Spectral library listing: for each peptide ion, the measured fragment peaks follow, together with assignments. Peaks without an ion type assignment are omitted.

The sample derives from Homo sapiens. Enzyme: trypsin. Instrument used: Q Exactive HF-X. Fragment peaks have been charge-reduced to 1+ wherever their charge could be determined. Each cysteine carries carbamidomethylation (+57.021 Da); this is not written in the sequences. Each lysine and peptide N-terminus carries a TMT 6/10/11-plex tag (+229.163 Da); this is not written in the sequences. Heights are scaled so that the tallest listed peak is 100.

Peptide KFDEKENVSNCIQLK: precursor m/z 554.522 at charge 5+
101.071 (8) (imm Q)
102.055 (4) (imm E)
120.081 (5) (imm F)
133.043 (19) (imm C(cam))
230.170 (43) (intact tag)
376.275 (68) (y1+)
489.360 (57) (y2+)
599.408 (9) (y3-H2O+)
600.392 (28) (y3-NH3+)
617.419 (45) (y3+)
849.523 (17) (b3+)
1335.825 (14) (b5+)
1464.867 (31) (b6+)
1550.915 (9) (a7+)
1578.910 (97) (b7+)
1649.984 (38) (a8+)
1677.979 (52) (b8+)
1747.001 (28) (b9-H2O+)
1765.011 (49) (b9+)
1851.058 (15) (a10+)
1861.041 (23) (b10-H2O+)
1879.056 (100) (b10+)
2011.089 (61) (a11+)
2039.084 (30) (b11+)
Confidence: near certain

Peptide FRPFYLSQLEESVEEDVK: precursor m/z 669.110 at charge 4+
101.071 (7) (imm Q)
102.055 (26) (imm E)
120.081 (10) (imm F)
136.076 (25) (imm Y)
159.113 (6) (int(SV-CO))
187.108 (8) (int(SV))
201.124 (5) (int(LS))
230.170 (35) (intact tag)
241.082 (11) (int(EE-H2O))
259.093 (9) (int(EE))
376.276 (98) (y1+)
475.345 (42) (y2+)
590.372 (25) (y3+)
719.416 (18) (y4+)
830.451 (6) (y5-H2O+)
1053.609 (9) (b6+)
1122.632 (9) (b7-H2O+)
1140.643 (19) (b7+)
1240.706 (24) (a8+)
1250.692 (14) (b8-H2O+)
1268.702 (100) (b8+)
1353.791 (13) (a9+)
1381.784 (59) (b9+)
1482.834 (9) (a10+)
1510.828 (69) (b10+)
1611.877 (8) (a11+)
1621.853 (8) (b11-H2O+)
1639.872 (43) (b11+)
1708.892 (49) (b12-H2O+)
1726.903 (24) (b12+)
Confidence: near certain